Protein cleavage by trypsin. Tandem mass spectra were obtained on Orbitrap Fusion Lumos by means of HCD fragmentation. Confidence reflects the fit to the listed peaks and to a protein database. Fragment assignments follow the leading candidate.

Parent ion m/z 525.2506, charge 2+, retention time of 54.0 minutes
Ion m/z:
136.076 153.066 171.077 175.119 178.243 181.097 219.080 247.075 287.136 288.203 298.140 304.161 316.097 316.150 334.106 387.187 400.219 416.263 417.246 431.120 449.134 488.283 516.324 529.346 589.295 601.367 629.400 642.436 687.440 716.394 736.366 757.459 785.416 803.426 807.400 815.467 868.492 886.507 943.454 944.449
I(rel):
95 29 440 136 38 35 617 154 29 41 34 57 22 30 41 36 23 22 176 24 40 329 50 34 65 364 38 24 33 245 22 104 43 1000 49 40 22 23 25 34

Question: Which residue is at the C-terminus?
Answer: R, that is, arginine.

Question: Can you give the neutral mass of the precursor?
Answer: Multiplying (m/z − 1.00728) by 2 gives a neutral mass of 1048.487 Da.

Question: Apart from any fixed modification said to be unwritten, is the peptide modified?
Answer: Negative.

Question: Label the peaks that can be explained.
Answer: y7 at 803.426 | a2 at 219.080 | y5 at 601.367 | y4 at 488.283 | y6 at 716.394 | y3 at 417.246 | b2 at 247.075 | y1 at 175.119 | y2 at 304.161 | y7-H2O at 785.416 | b3 at 334.106 | b4 at 449.134 | int SDLA at 387.187 | int SDL-H2O at 298.140 | int SDL at 316.150 | y2-NH3 at 287.136 | b4-H2O at 431.120 | y3-NH3 at 400.219 | b3-H2O at 316.097

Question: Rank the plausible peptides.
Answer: DMSDLAIER (prob. 99%)
Further peaks fit a co-eluting peptide: KYPEAPAGELVELR (3+), giving y2 at 288.203 | b5 at 589.295 | y5 at 629.400 | y7 at 815.467 | b9 at 943.454